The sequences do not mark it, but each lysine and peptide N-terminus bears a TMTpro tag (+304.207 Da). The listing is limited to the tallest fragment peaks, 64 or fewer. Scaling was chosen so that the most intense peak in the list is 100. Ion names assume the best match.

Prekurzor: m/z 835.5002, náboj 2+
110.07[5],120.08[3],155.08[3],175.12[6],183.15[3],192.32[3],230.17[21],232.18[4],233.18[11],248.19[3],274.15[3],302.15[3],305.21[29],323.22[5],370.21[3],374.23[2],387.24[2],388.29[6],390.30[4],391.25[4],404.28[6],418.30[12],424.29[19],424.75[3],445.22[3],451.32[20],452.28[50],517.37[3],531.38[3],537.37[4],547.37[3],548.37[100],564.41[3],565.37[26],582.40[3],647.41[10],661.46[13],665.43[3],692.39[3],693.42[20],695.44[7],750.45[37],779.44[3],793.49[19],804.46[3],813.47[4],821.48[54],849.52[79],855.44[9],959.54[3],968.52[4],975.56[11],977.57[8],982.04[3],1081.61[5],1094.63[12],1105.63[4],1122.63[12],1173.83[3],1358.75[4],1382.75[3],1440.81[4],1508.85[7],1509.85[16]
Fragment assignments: 451.32 y1 +K, 548.37 y2 +P, 695.44 y3 +F, 849.52 y5 +PG, 977.57 y7 +GA, 1105.63 y8 +Q, 452.28 b1 +F, 565.37 b2 +L, 693.42 b3 +Q, 750.45 b4 +G, 821.48 b5 +A, 975.56 b7 +PG, 1122.63 b8 +F, 804.46 b5-17, 424.29 a1, 537.37 a2, 665.43 a3, 793.49 a5, 1094.63 a8, 155.08 PG internal, 302.15 PGF internal, 370.21 LQGA internal, 120.08 immonium F, 305.21 cleaved tag
Peptide candidates:
1) FLQGAPGFPK, 0.99
PTMs: only the fixed ones
Monoisotopic mass: 1668.9849 Da
Error: +0.6 ppm
Intensity explained: 72%
Cleavages seen: 8 of 9
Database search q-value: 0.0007
Protein: Cytochrome c oxidase assembly factor 7 (Coa7, Q921H9)
Residues: 157-166
Taxon: Mus musculus
Measured neutral mass: 1668.986 Da
Peptide ends: one end was not made by the enzyme
Residues the ladder does not order: P6-G7

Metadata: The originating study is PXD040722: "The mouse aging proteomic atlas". The material is from Mus musculus. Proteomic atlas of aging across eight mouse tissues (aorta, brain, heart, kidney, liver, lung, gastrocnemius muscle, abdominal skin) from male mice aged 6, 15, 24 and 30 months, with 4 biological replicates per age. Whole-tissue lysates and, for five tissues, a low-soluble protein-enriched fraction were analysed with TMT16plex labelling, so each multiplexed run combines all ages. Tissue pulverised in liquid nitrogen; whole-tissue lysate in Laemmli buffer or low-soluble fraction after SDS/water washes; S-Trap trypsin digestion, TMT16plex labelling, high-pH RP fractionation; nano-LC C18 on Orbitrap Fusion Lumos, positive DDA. The peptides come from proteins digested with trypsin. Acquired on Orbitrap Fusion Lumos.